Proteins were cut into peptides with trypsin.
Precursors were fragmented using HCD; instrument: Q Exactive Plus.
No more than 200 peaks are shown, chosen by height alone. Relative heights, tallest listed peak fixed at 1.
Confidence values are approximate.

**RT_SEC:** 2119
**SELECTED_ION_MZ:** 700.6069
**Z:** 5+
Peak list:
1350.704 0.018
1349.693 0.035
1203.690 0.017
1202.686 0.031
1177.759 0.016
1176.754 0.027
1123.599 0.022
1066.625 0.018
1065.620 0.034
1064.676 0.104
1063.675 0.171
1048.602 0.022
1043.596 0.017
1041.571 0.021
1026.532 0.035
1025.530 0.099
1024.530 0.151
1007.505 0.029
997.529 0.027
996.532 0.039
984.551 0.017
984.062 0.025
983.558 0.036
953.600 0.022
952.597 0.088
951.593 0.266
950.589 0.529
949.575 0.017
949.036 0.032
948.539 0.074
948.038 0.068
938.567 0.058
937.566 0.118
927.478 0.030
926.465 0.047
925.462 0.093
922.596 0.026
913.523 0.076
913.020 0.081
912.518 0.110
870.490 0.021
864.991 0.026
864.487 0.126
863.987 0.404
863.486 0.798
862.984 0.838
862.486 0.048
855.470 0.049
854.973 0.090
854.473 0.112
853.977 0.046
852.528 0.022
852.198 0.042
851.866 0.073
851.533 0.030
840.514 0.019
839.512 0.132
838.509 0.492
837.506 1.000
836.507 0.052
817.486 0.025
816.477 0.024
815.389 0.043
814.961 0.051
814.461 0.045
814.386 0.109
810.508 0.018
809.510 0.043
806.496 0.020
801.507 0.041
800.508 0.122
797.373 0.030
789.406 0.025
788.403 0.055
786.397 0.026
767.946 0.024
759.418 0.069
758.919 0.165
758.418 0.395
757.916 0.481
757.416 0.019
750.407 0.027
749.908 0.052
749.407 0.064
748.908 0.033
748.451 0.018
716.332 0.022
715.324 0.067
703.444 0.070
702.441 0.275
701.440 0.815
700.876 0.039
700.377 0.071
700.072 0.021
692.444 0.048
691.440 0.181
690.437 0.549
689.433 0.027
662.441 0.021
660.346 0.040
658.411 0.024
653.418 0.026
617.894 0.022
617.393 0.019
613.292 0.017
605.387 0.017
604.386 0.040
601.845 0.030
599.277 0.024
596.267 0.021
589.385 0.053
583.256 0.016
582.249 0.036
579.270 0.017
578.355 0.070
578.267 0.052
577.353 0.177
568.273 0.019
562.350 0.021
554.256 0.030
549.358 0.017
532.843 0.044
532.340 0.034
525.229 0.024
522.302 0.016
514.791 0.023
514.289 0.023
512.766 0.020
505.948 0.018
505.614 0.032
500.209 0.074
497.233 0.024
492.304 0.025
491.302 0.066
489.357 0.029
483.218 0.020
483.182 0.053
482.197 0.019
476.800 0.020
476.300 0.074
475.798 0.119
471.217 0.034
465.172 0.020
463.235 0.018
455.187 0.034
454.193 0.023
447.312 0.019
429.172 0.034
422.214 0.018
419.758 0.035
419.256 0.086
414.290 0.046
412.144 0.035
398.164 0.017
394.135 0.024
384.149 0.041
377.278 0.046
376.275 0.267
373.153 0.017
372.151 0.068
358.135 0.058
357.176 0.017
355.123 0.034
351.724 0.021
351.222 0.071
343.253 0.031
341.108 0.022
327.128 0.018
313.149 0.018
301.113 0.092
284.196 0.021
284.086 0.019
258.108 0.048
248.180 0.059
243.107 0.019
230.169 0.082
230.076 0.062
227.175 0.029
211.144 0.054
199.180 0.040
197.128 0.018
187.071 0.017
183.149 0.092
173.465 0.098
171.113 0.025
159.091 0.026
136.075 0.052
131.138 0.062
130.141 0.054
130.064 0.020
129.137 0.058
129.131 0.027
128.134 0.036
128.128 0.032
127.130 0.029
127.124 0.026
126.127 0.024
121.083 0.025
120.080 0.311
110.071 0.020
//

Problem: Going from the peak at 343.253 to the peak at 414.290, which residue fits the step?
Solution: With a residue mass of 71.037, alanine (A) matches the gap of 71.037.

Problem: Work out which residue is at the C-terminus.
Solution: K (lysine).

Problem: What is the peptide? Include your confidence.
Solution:
1. (+229.16)-IAYLFILLGANDAAVPLPTNHQHVPLDK(+229.16) (prob. 90%)

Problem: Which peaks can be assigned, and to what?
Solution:
ion	m/z
immonium H	110.07
immonium F	120.08
immonium F iso1	121.08
tag reporter	126.13
tag reporter	127.12
tag reporter	127.13
tag reporter	128.13
tag reporter	128.13
tag reporter	129.13
tag reporter	129.14
tag reporter	130.14
tag reporter	131.14
immonium Y	136.08
int LG	171.11
int PL-28	183.15
int DA	187.07
int VP	197.13
int IL-28	199.18
int PL	211.14
int IL	227.18
int ND	230.08
cleaved tag	230.17
int GAN	243.11
int DAA	258.11
int LLG	284.20
int AND	301.11
int PTN	313.15
b1	343.25
y4^2	351.22
y4^2 iso1	351.72
int DAAV	357.18
int GAND	358.14
int ANDA	372.15
int ANDA iso1	373.15
y1	376.28
y1 iso1	377.28
b2	414.29
y2	491.30
y2 iso1	492.30
y11^3	505.61
y11^3 iso1	505.95
a3	549.36
b3	577.35
int PTNHQ	578.27
b3 iso1	578.36
int PTNHQ iso1	579.27
y8^2	601.85
y3	604.39
y3 iso1	605.39
int PLPTNH	660.35
a4	662.44
b4	690.44
b4 iso1	691.44
b4 iso2	692.44
int PTNHQH	715.32
int PTNHQH iso1	716.33
y11-18^2	748.91
y11-17^2	749.41
y11-17^2 iso1	749.91
y11-17^2 iso2	750.41
y11^2	757.92
y11^2 iso1	758.42
y11^2 iso2	758.92
y11^2 iso3	759.42
y5	800.51
y5 iso1	801.51
a5	809.51
a5 iso1	810.51
y12^2	814.46
y12^2 iso1	814.96
b5	837.51
b5 iso1	838.51
b5 iso2	839.51
b5 iso3	840.51
y13-18^2	853.98
y13-17^2	854.47
y13-17^2 iso1	854.97
y13-17^2 iso2	855.47
y13^2	862.98
y13^2 iso1	863.49
y13^2 iso2	863.99
y13^2 iso3	864.49
y14^2	912.52
y14^2 iso1	913.02
y14^2 iso2	913.52
a6	922.60
y6	937.57
y6 iso1	938.57
y15^2	948.04
y15^2 iso1	948.54
y15^2 iso2	949.04
b6	950.59
b6 iso1	951.59
b6 iso2	952.60
b6 iso3	953.60
y16^2	983.56
y16^2 iso1	984.06
y7-17	1048.60
b7	1063.68
b7 iso1	1064.68
y7	1065.62
y7 iso1	1066.63
b8	1176.75
b8 iso1	1177.76
y8	1202.69
y8 iso1	1203.69

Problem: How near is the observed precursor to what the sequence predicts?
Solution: Calculated m/z 700.6034 implies an error of +5.0 ppm.

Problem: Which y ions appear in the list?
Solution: y1, y2, y3, y4, y5, y6, y7, y8, y11, y12, y13, y14, y15 and y16.

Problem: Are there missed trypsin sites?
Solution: None present.